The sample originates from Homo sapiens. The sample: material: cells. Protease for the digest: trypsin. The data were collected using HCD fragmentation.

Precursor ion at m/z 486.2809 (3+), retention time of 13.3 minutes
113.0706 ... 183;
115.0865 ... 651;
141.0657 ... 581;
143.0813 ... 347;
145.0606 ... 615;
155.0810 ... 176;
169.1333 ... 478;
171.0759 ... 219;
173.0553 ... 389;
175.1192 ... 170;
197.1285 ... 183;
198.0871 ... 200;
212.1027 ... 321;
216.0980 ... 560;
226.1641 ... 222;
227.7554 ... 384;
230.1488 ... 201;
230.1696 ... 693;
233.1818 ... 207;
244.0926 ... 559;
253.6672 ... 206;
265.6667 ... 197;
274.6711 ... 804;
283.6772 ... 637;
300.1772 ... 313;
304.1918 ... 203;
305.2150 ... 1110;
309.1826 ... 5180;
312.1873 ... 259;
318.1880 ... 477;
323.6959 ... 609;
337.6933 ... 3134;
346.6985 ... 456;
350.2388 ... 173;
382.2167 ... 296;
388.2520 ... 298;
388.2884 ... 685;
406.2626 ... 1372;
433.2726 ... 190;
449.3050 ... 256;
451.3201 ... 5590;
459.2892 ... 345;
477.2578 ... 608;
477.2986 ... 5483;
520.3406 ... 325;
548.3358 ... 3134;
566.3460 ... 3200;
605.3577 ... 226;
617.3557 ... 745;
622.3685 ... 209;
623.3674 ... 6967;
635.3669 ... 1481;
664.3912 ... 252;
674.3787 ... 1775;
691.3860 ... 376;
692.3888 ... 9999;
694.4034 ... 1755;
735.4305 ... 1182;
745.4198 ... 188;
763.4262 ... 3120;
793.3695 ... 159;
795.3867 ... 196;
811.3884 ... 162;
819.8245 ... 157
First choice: (tmtpro)-TAASGAAGDK(tmtpro), probability 99%
Molecular formula: C49[13C]14H107N13[15N]4O21
Theoretical neutral mass: 1455.8179 Da
Share of listed intensity explained: 75%
Backbone bonds with an ion: 9 of 9
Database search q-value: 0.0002
Species: Homo sapiens
Observed mass: 1455.821 Da
Order not shown by the fragments: none
Fragment matches: {"internal AA-CO": 115.0865, "internal AA": 143.0813, "internal SG": 145.0606, "internal GD": 173.0553, "internal ASG-H2O": 198.0871, "internal ASG": 216.0980, "y1++": 226.1641, "internal AGD": 244.0926, "y2-H2O++": 274.6711, "y2++": 283.6772, "tag ion": 305.2150, "y3++": 312.1873, "b1": 406.2626, "a2": 449.3050, "y1": 451.3201, "b2-H2O": 459.2892, "b2": 477.2986, "a3": 520.3406, "b3": 548.3358, "y2": 566.3460, "y3-H2O": 605.3577, "b4-H2O": 617.3557, "y3": 623.3674, "b4": 635.3669, "a5": 664.3912, "b5-H2O": 674.3787, "b5": 692.3888, "y4": 694.4034, "a6": 735.4305, "b6-H2O": 745.4198, "b6": 763.4262}